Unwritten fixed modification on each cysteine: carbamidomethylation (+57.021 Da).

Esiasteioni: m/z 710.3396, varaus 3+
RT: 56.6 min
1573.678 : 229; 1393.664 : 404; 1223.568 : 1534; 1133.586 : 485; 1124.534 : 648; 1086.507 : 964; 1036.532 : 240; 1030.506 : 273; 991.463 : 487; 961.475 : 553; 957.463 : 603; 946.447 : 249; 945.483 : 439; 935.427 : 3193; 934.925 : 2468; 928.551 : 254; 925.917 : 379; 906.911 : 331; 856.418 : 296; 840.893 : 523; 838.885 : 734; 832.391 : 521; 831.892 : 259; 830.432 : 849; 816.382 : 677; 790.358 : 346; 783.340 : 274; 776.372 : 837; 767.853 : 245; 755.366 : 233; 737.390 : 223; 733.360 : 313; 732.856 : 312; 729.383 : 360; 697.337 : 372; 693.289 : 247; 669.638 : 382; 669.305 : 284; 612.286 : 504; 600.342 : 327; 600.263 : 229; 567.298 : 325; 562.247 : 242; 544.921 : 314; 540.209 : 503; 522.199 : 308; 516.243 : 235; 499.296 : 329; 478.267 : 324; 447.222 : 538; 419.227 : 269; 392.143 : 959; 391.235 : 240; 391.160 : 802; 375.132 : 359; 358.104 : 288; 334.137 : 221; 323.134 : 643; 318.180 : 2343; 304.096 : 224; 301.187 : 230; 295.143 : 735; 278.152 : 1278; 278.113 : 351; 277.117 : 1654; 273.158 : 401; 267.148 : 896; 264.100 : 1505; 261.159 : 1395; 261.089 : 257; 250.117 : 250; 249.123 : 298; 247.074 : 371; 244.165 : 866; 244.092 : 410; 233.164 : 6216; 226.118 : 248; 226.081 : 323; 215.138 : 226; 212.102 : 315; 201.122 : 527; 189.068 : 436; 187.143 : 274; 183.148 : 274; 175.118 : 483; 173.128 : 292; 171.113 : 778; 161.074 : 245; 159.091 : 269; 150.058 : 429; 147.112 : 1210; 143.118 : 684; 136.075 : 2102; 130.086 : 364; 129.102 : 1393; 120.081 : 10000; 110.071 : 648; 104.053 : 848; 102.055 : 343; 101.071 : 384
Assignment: FLGMESAGIHETTYNSIMK, 99%
Elemental formula: C93H145N23O30S2
Precursor error: +0.0 ppm
Bond coverage: 16 of 18
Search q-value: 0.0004
Peptide ends: one end was not made by the enzyme
Identified fragments: Imm-F 120.08, a(2) 233.16, y(17)(2+) iso1 935.43, y(17)(2+) 934.93, b(3) 318.18, Imm-Y 136.08, y(10) 1223.57, b(2) 261.16, y(1)-18 129.10, y(2) 278.15, y(1) 147.11, y(9) 1086.51, Imm-M 104.05, y(14)(2+) 776.37, int LG 171.11, int LG-28 143.12, Imm-H 110.07, y(8) 957.46, int SI 201.12, y(15)(2+) 840.89, y(10)(2+) 612.29, y(18)(2+) 991.46, int GM 189.07, y(12) 1393.66, y(17)-18(2+) 925.92, y(12)(2+) 697.34, y(1)-17 130.09, int YN 278.11, Imm-E 102.06, y(4) 478.27, y(13)(2+) iso1 733.36, y(13)(2+) 732.86, y(7) 856.42, int SI-28 173.13, y(15)-18(2+) 831.89, int ME 261.09, int YN-28 250.12, int GM-28 161.07, y(14)-17(2+) 767.85, y(3) 391.24, y(6) 755.37

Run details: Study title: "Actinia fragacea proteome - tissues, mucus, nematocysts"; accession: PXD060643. Species of origin: Actinia fragacea. Sample details: material: nematocysts; extract: SDT buffer protein extract, trypsin digest. Digested with trypsin. Measurements were performed with Q Exactive HF as the instrument.